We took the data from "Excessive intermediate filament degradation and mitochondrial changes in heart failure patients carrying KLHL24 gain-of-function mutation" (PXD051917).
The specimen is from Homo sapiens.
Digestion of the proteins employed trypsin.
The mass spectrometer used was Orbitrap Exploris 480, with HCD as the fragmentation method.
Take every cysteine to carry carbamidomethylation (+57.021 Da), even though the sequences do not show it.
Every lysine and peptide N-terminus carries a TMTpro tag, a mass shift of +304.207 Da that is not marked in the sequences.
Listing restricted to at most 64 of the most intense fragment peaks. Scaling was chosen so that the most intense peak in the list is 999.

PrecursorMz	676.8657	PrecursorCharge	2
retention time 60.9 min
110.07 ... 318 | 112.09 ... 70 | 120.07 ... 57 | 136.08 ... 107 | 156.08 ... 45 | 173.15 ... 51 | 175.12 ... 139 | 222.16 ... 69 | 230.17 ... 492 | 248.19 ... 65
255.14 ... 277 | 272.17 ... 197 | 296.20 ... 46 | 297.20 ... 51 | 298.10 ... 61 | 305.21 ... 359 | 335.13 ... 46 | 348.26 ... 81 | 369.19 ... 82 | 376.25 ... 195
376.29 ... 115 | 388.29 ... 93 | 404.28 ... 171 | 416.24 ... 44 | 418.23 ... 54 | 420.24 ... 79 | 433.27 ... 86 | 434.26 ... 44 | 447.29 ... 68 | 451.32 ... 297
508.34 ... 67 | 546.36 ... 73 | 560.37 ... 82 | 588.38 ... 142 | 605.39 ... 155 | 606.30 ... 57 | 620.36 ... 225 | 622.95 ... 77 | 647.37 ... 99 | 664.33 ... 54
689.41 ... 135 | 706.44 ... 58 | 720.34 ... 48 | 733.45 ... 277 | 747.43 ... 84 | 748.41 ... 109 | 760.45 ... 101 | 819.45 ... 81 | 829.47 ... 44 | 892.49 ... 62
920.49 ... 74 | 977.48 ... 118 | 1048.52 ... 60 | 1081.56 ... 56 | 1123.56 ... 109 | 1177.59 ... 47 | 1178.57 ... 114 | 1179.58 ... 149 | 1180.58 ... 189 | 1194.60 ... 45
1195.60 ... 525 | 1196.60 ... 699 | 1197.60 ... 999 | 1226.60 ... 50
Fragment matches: tag ion (305.21), y2-NH3+ (255.14), y2+ (272.17), b1+ (376.25), y1+ (175.12), y9+ (977.48), imm. Y (136.08), b2+ (433.27), b5+ (747.43), y3-NH3+ (369.19), a1+ (348.26), b3+ (546.36), imm. R-NH3 (112.09), b6-H2O+ (892.49), y5+ (606.30), b8+ (1081.56), y6+ (720.34)
Peptide call: AGLSNYGNPR (confidence 99%)
Modifications: only the fixed ones; Elemental formula: C52[13C]7H94N16[15N]2O18; Precursor mass error: -0.0 ppm; Backbone bonds with an ion: 7 of 9; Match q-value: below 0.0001; Species: Homo sapiens; Precursor neutral mass: 1351.717 Da